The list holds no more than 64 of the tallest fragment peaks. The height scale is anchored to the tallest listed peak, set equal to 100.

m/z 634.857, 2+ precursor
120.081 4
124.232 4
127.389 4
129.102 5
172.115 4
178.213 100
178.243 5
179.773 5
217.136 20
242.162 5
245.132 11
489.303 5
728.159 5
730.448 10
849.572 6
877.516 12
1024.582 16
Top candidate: MLFFLQLTQK (prob. 0.90)
PTMs: none
Elemental formula: C61H97N13O14S
Calculated monoisotopic mass: 1267.6999 Da
Explained intensity: 38%
Cleavages seen: 4 of 9
Order not shown by the fragments: M1-L2, L5-Q6, L7-K10
What each peak is:
  489.303 y4
  730.448 y6
  877.516 y7
  1024.582 y8
  245.132 b2
  129.102 y1-H2O
  217.136 a2
  120.081 imm F

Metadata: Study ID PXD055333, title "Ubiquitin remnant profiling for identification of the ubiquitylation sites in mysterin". Derived from Homo sapiens. The sample: strain: HEK293T; material: cells; extract: K-ε-GG ubiquitin remnant peptide enrichment. The proteins had been digested by trypsin. Instrument: Orbitrap Fusion Lumos, HCD.